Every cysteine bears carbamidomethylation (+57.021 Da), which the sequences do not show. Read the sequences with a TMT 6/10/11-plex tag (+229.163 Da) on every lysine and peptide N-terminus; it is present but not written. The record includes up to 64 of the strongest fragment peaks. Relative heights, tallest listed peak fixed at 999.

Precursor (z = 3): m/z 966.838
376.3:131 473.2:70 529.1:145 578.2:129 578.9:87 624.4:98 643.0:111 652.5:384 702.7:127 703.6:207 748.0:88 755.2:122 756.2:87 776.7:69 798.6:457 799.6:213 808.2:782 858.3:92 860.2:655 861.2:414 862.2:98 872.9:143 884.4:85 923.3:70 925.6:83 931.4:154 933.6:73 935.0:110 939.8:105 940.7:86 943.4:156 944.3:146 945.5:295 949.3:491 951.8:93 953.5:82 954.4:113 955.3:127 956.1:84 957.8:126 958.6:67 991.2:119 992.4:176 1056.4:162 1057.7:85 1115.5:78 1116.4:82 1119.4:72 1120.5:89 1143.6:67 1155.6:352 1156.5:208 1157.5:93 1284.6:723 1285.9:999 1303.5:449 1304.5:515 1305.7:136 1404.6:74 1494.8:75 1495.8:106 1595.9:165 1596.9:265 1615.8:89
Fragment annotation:
860.2 → y7
991.2 → y8 +M
1119.4 → y10 +GA
1303.5 → y12 +PS
652.5 → y12^2+
1404.6 → y13 +T
702.7 → y13^2+
808.2 → y15^2+ +PL
943.4 → b6
1056.4 → b7 +L
1155.6 → b8 +V
1284.6 → b9 +E
1494.8 → b11 +PL
748.0 → b11^2+
1595.9 → b12 +T
798.6 → b12^2+
954.4 → b16^2+
945.5 → b16-H2O^2+
861.2 → y7 13C
1156.5 → b8 13C
Call: LLQETELVEPLTPSGAMPNQAQM(ox)R (prob. 0.85)
Formula: C121[13C]4H209N32[15N]O41S2
Calculated mass: 2897.4830 Da
Intensity explained: 47%
Bond coverage: 9 of 23
Protein match: Receptor tyrosine-protein kinase erbB-2 (ERBB2, P04626)

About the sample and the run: Taxonomy: Homo sapiens. Sample details: material: cells (streptavidin-enriched proximity-labeled proteins); genotype: doxycycline-inducible AT1R-APEX overexpression; extract: biotin-streptavidin enrichment; method: TMT multiplexed labeling, Orbitrap. enzyme=trypsin. The spectra were recorded with CID fragmentation. Fragment masses are of low resolution, good to about 0.5 m/z.